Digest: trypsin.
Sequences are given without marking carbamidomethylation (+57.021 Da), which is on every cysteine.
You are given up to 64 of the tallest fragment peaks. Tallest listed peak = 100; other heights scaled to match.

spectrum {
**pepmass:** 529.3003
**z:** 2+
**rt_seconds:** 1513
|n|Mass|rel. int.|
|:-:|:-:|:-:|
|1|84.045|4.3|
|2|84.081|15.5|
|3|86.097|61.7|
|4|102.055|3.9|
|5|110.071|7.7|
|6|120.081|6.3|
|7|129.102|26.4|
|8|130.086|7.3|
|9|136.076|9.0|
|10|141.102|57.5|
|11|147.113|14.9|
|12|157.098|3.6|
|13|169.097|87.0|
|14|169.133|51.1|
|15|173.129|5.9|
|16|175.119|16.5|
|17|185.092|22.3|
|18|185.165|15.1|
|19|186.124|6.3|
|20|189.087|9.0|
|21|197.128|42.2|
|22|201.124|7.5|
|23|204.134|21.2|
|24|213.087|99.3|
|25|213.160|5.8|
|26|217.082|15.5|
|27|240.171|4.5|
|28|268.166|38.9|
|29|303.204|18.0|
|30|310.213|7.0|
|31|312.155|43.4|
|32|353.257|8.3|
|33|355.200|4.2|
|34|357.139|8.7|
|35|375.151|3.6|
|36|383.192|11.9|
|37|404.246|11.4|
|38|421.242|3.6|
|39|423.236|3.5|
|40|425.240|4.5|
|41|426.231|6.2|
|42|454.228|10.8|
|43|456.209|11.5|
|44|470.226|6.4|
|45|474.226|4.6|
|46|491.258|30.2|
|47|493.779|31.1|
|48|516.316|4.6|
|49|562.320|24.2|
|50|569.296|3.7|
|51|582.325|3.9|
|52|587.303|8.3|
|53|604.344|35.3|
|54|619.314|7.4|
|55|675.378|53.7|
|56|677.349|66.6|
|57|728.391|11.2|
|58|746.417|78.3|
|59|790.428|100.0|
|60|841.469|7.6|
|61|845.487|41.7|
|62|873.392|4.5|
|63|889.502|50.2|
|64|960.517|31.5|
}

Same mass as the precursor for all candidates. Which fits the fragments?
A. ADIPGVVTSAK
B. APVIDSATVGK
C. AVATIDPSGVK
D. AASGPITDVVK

APVIDSATVGK (B). For the b and y ions, the match counts are 3 for A, 11 for B, 3 for C and 2 for D.

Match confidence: very strong, 99%
Fragment assignments: 147.113 y1; 204.134 y2; 303.204 y3; 404.246 y4; 562.320 y6; 677.349 y7; 790.428 y8; 889.502 y9; 493.779 y10^2; 169.097 b2; 268.166 b3; 129.102 y1-18; 130.086 y1-17; 186.124 y2-18; 141.102 a2; 240.171 a3; 157.098 internal-VG; 169.133 internal-PV-28; 173.129 internal-TV-28; 185.165 internal-VI-28; 197.128 internal-PV; 201.124 internal-TV; 213.160 internal-VI; 310.213 internal-PVI; 375.151 internal-DSAT; 425.240 internal-PVID; 84.081 immonium K-17; 86.097 immonium L/I